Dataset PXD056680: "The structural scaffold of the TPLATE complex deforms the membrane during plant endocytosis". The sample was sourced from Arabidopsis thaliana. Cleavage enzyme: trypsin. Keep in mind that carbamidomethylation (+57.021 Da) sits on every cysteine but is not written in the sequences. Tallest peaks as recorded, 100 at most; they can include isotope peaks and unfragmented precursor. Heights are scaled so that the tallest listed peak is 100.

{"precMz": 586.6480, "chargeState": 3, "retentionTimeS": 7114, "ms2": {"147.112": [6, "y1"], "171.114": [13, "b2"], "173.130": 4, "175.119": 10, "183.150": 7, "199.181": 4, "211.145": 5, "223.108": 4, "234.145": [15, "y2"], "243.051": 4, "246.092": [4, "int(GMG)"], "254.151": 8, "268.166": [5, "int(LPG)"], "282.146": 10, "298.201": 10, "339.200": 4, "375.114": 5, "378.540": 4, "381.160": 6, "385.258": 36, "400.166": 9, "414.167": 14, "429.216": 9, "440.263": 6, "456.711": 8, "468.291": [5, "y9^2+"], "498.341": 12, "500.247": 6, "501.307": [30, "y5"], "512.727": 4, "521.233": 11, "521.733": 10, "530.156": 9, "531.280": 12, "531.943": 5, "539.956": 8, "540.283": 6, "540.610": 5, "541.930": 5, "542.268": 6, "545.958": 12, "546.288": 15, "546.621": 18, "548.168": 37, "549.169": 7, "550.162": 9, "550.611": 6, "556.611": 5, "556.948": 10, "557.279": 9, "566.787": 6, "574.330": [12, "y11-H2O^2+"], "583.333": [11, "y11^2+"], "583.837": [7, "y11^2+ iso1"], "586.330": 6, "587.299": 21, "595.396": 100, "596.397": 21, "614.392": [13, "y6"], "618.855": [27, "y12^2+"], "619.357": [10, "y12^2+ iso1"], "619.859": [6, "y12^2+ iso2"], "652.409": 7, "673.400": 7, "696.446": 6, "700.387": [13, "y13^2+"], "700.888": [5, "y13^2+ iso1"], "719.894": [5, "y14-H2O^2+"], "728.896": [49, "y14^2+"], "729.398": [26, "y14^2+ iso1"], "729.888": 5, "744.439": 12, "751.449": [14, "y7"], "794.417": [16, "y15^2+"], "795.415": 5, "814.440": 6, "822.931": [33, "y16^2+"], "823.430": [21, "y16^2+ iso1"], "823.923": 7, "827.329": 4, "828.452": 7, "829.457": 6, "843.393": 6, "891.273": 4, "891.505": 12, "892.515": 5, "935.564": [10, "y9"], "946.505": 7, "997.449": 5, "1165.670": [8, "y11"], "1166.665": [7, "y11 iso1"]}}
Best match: LGMGYATEALHLPGISK
P(correct): 0.99
Alternative assignments: -
Modifications: none
Mass error: +2.3 ppm
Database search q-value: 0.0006
Precursor neutral mass: 1756.922 Da
Peptide ends: one end was not made by the enzyme